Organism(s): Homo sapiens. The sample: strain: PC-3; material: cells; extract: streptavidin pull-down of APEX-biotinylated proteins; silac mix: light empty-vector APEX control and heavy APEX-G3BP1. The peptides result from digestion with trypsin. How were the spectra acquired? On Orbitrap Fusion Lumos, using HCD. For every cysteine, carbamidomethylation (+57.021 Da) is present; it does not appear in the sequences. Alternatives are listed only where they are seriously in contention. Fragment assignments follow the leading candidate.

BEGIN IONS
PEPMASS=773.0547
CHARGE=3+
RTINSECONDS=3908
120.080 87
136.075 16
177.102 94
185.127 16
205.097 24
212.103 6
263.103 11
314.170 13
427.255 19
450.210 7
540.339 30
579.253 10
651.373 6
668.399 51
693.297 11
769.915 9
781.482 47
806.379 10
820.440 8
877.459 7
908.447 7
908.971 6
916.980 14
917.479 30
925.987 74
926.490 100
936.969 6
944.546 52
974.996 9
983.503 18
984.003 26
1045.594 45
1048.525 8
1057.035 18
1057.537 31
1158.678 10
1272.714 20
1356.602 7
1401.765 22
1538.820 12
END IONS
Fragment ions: 120.080 -> immonium F | 136.075 -> immonium Y | 177.102 -> a2 | 185.127 -> y1 | 205.097 -> b2 | 212.103 -> int PN | 263.103 -> int FD | 314.170 -> y2 | 427.255 -> y3 | 450.210 -> int PNTH | 540.339 -> y4 | 579.253 -> int PNTHE | 651.373 -> y5-NH3 | 668.399 -> y5 | 693.297 -> int PNTHEN | 769.915 -> y12++ | 781.482 -> y6 | 820.440 -> y13++ | 877.459 -> y14++ | 916.980 -> y15-H2O++ | 917.479 -> y15-NH3++ | 925.987 -> y15++ | 926.490 -> y15++ 13C | 944.546 -> y7 | 974.996 -> y16-NH3++ | 983.503 -> y16++ | 984.003 -> y16++ 13C | 1045.594 -> y8 | 1048.525 -> y17-NH3++ | 1057.035 -> y17++ | 1057.537 -> y17++ 13C | 1158.678 -> y9 | 1272.714 -> y10 | 1401.765 -> y11 | 1538.820 -> y12
Leading candidate: GFFDPNTHENLTYLQLLER[+10.0083] (almost certain)
Theoretical neutral mass: 2316.1414 Da
Precursor mass error: +0.4 ppm
Share of listed intensity explained: 96%
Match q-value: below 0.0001
Observed mass: 2316.142 Da
Order taken from the database: G1-F2